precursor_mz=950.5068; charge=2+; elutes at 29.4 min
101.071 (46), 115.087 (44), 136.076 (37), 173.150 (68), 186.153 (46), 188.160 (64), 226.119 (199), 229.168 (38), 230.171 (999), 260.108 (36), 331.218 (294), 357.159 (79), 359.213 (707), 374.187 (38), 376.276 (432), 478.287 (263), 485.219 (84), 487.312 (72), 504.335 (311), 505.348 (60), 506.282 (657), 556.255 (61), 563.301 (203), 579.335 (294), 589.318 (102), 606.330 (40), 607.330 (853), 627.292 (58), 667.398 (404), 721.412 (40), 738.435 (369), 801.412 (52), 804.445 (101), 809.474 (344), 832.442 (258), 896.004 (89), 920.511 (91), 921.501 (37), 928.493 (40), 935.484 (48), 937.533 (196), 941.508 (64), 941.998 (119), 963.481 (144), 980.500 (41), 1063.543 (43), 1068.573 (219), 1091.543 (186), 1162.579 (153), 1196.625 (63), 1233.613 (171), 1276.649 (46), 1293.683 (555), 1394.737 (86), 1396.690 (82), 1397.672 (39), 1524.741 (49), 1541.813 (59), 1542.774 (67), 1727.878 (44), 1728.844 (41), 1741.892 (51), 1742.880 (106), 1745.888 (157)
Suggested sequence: (tmt)-EFTPQMQAAYQK(tmt) (99%)
Elemental formula: C80[13C]8H136N18[15N]2O24S | Monoisotopic mass: 1898.9966 Da | Mass error: +1.3 ppm | Matched intensity: 87% | Bond coverage: 11 of 11 | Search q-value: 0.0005 | Organism: Homo sapiens | Order not shown by the fragments: none
Interpreted peaks:
* 101.071 = immonium Q
* 136.076 = immonium Y
* 226.119 = internal PQ
* 230.171 = cleaved tag
* 260.108 = internal QM
* 331.218 = a1
* 357.159 = internal PQM
* 359.213 = b1
* 376.276 = y1
* 478.287 = a2
* 485.219 = internal PQMQ
* 487.312 = y2-NH3
* 504.335 = y2
* 506.282 = b2
* 556.255 = internal PQMQA
* 579.335 = a3
* 589.318 = b3-H2O
* 607.330 = b3
* 627.292 = internal PQMQAA
* 667.398 = y3
* 721.412 = y4-NH3
* 738.435 = y4
* 804.445 = a5
* 809.474 = y5
* 832.442 = b5
* 920.511 = y6-NH3
* 935.484 = a6
* 937.533 = y6
* 941.508 = prec-H2O^2+
* 941.998 = prec-NH3^2+
* 963.481 = b6
* 1063.543 = a7
* 1068.573 = y7
* 1091.543 = b7
* 1162.579 = b8
* 1196.625 = y8
* 1233.613 = b9
* 1276.649 = y9-NH3
* 1293.683 = y9
* 1394.737 = y10
* 1396.690 = b10
* 1524.741 = b11
* 1541.813 = y11

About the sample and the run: Sample from Homo sapiens. The sample: run type: fraction series; material: synovial tissue; mixed groups: rheumatoid arthritis pools and osteoarthritis pools; extract: high pH reversed-phase peptide fraction. Proteins were subjected to digestion with trypsin. Setup: Q Exactive, HCD.